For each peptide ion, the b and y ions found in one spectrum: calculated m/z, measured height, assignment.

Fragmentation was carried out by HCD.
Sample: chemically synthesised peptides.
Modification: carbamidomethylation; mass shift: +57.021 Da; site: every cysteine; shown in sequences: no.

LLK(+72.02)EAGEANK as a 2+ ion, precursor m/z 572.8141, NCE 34
  147.113/12 [y1]
  227.175/16 [b2]
  261.156/19 [y2]
  314.189/1 [b5²⁺]
  332.193/23 [y3]
  427.292/22 [b3]
  459.730/23 [y8²⁺]
  461.235/6 [y4]
  516.272/10 [y9²⁺]
  518.257/28 [y5]
  556.334/3 [b4]
  589.294/64 [y6]
  627.371/1 [b5]
  684.393/1 [b6]
  718.337/79 [y7]
  813.435/1 [b7]
  884.472/1 [b8]
  918.453/100 [y8]
  1031.537/17 [y9]

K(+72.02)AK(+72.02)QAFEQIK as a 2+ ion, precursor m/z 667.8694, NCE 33
  147.113/55 [y1]
  260.197/26 [y2]
  272.160/84 [b2]
  388.255/25 [y3]
  472.277/100 [b3]
  517.298/34 [y4]
  532.293/10 [y8²⁺]
  600.335/12 [b4]
  664.366/56 [y5]
  671.372/20 [b5]
  735.404/91 [y6]
  818.441/11 [b6]
  863.462/65 [y7]
  947.483/10 [b7]
  1063.578/99 [y8]
  1075.542/9 [b8]
  1134.615/71 [y9]
  1188.626/11 [b9]

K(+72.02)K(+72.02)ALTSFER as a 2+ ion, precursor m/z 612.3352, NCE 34
  175.119/11 [y1]
  304.162/2 [y2]
  401.239/17 [b2]
  451.230/3 [y3]
  472.277/16 [b3]
  512.277/1 [y8²⁺]
  538.262/8 [y4]
  585.361/2 [b4]
  639.310/22 [y5]
  686.408/1 [b5]
  752.394/27 [y6]
  823.431/100 [y7]
  1023.547/26 [y8]

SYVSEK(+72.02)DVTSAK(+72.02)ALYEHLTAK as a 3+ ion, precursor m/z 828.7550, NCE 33
  147.113/26 [y1]
  218.150/9 [y2]
  251.103/100 [b2]
  319.198/14 [y3]
  350.171/11 [b3]
  432.282/8 [y4]
  487.769/4 [y8²⁺]
  523.287/6 [y9²⁺]
  566.246/3 [b5]
  569.341/17 [y5]
  698.383/15 [y6]
  702.380/8 [y12²⁺]
  752.904/9 [y13²⁺]
  766.362/3 [b6]
  861.446/38 [y7]
  960.010/12 [y16²⁺]
  974.531/22 [y8]
  1024.531/4 [y17²⁺]
  1045.568/43 [y9]
  1068.047/11 [y18²⁺]
  1117.581/4 [y19²⁺]
  1168.537/4 [b10]
  1245.684/29 [y10]
  1316.721/18 [y11]
  1403.753/32 [y12]
  1504.801/29 [y13]
  1603.869/7 [y14]
  1718.896/7 [y15]

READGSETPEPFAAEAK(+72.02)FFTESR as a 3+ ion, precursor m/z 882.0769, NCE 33
  175.119/20 [y1]
  262.151/28 [y2]
  391.194/10 [y3]
  423.683/3 [b8²⁺]
  472.209/30 [b9²⁺]
  472.215/30 [b4]
  492.241/26 [y4]
  493.751/4 [y7²⁺]
  529.237/2 [b5]
  536.731/6 [b10²⁺]
  585.257/13 [b11²⁺]
  616.269/7 [b6]
  639.310/37 [y5]
  658.791/5 [b12²⁺]
  694.310/7 [b13²⁺]
  729.828/3 [b14²⁺]
  745.311/27 [b7]
  786.378/64 [y6]
  786.888/9 [y13²⁺]
  846.359/63 [b8]
  986.494/46 [y7]
  1057.531/58 [y8]
  1072.454/100 [b10]
  1186.574/48 [y9]
  1257.611/52 [y10]
  1316.575/10 [b12]
  1328.648/35 [y11]
  1387.612/9 [b13]
  1458.650/4 [b14]
  1475.717/9 [y12]
  1572.769/25 [y13]
  1587.692/4 [b15]
  1658.729/8 [b16]

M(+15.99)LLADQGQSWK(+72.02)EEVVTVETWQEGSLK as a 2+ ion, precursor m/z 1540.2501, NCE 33
  147.113/7 [y1]
  260.197/3 [y2]
  261.127/38 [b2]
  347.229/7 [y3]
  374.211/65 [b3]
  404.250/42 [y4]
  445.248/14 [b4]
  533.293/38 [y5]
  560.275/12 [b5]
  661.352/38 [y6]
  688.333/9 [b6]
  745.355/11 [b7]
  847.431/37 [y7]
  873.413/7 [b8]
  948.479/46 [y8]
  960.445/9 [b9]
  1077.521/90 [y9]
  1176.589/31 [y10]
  1260.616/7 [y21²⁺]
  1277.637/100 [y11]
  1346.641/4 [b11]
  1376.706/56 [y12]
  1475.774/21 [y13]
  1604.817/16 [y14]
  1733.859/21 [y15]
  1933.975/10 [y16]

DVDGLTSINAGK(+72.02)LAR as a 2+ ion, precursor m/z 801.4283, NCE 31
  175.119/11 [y1]
  215.103/24 [b2]
  246.156/10 [y2]
  330.130/8 [b3]
  359.240/10 [y3]
  387.151/29 [b4]
  457.775/1 [y8²⁺]
  500.235/9 [b5]
  551.814/1 [y10²⁺]
  559.356/3 [y4]
  601.283/7 [b6]
  616.378/19 [y5]
  687.415/14 [y6]
  688.315/1 [b7]
  694.381/1 [y13²⁺]
  801.458/100 [y7]
  914.542/23 [y8]
  915.442/1 [b9]
  986.479/1 [b10]
  1001.574/51 [y9]
  1043.500/1 [b11]
  1102.621/72 [y10]
  1215.706/5 [y11]
  1243.616/1 [b12]
  1272.727/7 [y12]
  1356.701/1 [b13]
  1387.754/8 [y13]

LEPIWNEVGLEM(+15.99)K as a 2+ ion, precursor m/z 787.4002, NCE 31
  147.113/47 [y1]
  243.134/100 [b2]
  294.148/36 [y2]
  340.187/49 [b3]
  423.191/26 [y3]
  453.271/9 [b4]
  536.275/29 [y4]
  561.268/14 [y9²⁺]
  593.296/64 [y5]
  639.350/3 [b5]
  666.337/70 [y11²⁺]
  692.365/44 [y6]
  821.407/45 [y7]
  882.436/8 [b7]
  935.450/34 [y8]
  1121.530/73 [y9]
  1234.614/9 [y10]
  1331.666/15 [y11]

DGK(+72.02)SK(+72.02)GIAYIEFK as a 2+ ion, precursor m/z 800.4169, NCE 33
  147.113/23 [y1]
  173.056/4 [b2]
  294.181/49 [y2]
  359.174/1 [b6²⁺]
  373.172/100 [b3]
  423.224/33 [y3]
  460.204/10 [b4]
  536.308/33 [y4]
  570.819/1 [y9²⁺]
  589.309/5 [b10²⁺]
  660.320/3 [b5]
  699.371/28 [y5]
  714.393/9 [y11²⁺]
  717.341/9 [b6]
  770.408/55 [y6]
  830.425/3 [b7]
  883.492/11 [y7]
  901.463/3 [b8]
  940.514/83 [y8]
  1064.526/2 [b9]
  1140.630/30 [y9]
  1227.662/61 [y10]
  1427.778/2 [y11]

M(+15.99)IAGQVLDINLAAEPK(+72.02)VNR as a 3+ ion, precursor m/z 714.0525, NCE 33
  175.119/6 [y1]
  261.127/10 [b2]
  289.162/6 [y2]
  332.164/11 [b3]
  343.203/25 [y5²⁺]
  388.230/6 [y3]
  389.185/2 [b4]
  517.244/11 [b5]
  588.346/2 [y4]
  616.312/26 [b6]
  685.399/100 [y5]
  729.396/10 [b7]
  814.442/29 [y6]
  844.423/40 [b8]
  885.479/71 [y7]
  956.516/64 [y8]
  957.507/36 [b9]
  1069.600/14 [y9]
  1071.550/18 [b10]
  1183.643/13 [y10]
  1184.634/8 [b11]
  1411.754/1 [y12]